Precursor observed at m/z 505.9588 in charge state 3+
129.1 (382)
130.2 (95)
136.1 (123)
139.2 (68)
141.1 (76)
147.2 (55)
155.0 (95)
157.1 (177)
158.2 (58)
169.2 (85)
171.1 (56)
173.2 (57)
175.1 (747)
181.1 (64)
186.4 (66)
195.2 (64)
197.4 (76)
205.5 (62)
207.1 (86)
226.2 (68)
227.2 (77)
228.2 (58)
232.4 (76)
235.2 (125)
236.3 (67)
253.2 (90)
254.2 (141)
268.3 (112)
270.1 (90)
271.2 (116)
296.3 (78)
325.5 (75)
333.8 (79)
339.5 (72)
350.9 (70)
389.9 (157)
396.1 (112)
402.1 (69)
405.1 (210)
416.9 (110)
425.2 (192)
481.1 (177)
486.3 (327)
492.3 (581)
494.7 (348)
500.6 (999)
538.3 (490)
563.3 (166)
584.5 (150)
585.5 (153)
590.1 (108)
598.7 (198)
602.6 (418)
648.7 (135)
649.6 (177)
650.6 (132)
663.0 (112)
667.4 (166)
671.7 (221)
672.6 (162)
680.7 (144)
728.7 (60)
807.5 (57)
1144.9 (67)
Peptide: RRPAVIREPHER
Assignment confidence: 99%
Mass error: +0.2 ppm | Explained intensity: 35% | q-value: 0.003 | Species: Homo sapiens | Neutral mass: 1514.855 Da
What each peak is:
| m/z | ion |
|---|---|
| 175.1 | y1 |
| 538.3 | y4 |
| 667.4 | y5 |
| 602.6 | y10++ |
| 402.1 | y10+++ |
| 680.7 | y11++ |
| 425.2 | b7++ |
| 405.1 | b10+++ |
| 296.3 | b2-NH3 |
| 563.3 | b5-NH3 |
| 129.1 | a1 |
| 157.1 | y1-H2O or b2++ |
| 481.1 | b8-H2O++ or b4 |
| 671.7 | b11++ or y11-H2O++ |

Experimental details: The specimen is from Homo sapiens. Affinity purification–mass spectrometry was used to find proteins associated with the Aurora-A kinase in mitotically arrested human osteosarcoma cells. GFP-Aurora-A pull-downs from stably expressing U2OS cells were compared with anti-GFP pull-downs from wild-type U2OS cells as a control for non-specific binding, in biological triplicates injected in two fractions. Protein digestion was performed with trypsin. Data were collected on Orbitrap Fusion. Fragment masses are of low resolution, good to about 0.5 m/z.